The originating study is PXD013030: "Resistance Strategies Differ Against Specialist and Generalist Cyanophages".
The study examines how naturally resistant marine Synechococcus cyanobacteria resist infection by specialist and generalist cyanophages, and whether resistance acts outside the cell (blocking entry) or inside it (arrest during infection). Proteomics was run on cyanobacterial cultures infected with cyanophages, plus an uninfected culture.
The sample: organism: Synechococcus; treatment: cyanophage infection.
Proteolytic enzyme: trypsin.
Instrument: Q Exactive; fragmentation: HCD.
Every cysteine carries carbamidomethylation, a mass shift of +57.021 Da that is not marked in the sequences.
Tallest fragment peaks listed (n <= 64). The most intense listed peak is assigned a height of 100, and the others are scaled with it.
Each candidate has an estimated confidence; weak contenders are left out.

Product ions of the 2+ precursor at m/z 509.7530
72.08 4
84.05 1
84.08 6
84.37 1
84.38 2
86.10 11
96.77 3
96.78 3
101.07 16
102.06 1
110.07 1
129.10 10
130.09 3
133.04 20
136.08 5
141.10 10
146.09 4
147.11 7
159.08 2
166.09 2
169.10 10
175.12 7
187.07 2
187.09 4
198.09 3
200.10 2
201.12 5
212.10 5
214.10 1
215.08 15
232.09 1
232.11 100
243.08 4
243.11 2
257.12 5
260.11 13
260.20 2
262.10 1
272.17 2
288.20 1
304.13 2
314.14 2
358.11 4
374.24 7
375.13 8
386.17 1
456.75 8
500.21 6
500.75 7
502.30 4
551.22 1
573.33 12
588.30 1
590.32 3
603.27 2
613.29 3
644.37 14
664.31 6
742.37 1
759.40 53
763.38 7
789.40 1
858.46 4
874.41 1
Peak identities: 147.11: y(1) | 260.20: y(2) | 374.24: y(3) | 502.30: y(4) | 573.33: y(5) | 644.37: y(6) | 759.40: y(7) | 858.46: y(8) | 260.11: b(2) | 375.13: b(3) | 129.10: y(1)-H2O | 130.09: y(1)-NH3 | 742.37: y(7)-NH3 | 133.04: a(1) | 232.11: a(2) | 500.75: prec-H2O 2+ | 200.10: internal AQ | 243.11: internal QN | 314.14: internal AQN | 386.17: internal DAAQ | 72.08: immonium V | 84.05: immonium Q-NH3 | 84.08: immonium K-NH3 | 86.10: immonium L/I | 101.07: immonium Q
Leading candidate: CVDAAQNIK
Match confidence: 0.99
Formula: C41H71N13O15S; Theoretical neutral mass: 1017.4913 Da; Error: +0.1 ppm; Share of listed intensity explained: 68%; Bond coverage: 8 of 8; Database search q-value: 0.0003; Observed mass: 1017.491 Da